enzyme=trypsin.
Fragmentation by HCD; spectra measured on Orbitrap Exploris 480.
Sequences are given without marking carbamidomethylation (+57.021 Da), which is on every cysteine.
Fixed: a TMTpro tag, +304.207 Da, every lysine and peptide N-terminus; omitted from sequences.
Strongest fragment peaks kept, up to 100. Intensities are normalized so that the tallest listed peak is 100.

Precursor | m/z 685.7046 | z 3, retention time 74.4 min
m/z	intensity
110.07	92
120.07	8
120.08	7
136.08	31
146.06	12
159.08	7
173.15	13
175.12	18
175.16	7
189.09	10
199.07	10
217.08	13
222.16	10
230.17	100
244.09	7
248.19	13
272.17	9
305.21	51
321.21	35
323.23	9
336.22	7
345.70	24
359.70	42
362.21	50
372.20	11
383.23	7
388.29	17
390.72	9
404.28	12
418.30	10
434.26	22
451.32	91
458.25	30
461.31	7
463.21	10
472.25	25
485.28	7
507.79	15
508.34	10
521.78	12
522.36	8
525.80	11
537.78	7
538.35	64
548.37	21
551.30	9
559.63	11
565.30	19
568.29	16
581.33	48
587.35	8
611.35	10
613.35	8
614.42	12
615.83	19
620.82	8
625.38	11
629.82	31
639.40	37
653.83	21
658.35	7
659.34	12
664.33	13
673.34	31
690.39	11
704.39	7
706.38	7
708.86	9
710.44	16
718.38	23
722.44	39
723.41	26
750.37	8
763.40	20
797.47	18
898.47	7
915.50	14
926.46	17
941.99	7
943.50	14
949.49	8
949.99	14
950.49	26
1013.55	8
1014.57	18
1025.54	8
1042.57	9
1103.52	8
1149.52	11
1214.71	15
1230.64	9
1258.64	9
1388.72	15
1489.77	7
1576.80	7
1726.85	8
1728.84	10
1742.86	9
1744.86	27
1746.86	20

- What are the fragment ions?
  y1: 451.32
y2: 538.35
y3: 639.40
y4: 710.44
y5: 797.47
y7: 1013.55
b1: 461.31
b3: 723.41
b3 2+: 362.21
b4 2+: 390.72
b5: 943.50
b5 2+: 472.25
b6: 1042.57
b6 2+: 521.78
b7 2+: 565.30
b8: 1258.64
b8 2+: 629.82
b9 2+: 673.34
b10 2+: 708.86
b3-NH3: 706.38
b4-NH3: 763.40
b5-NH3: 926.46
b6-NH3: 1025.54
b8-H2O 2+: 620.82
b9-H2O 2+: 664.33
b11-H2O 2+: 750.37
a5: 915.50
a6: 1014.57
a8: 1230.64
immonium F: 120.08
immonium Y: 136.08
cleaved tag: 305.21

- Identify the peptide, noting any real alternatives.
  {"RFDGYVSESATSK": 0.99}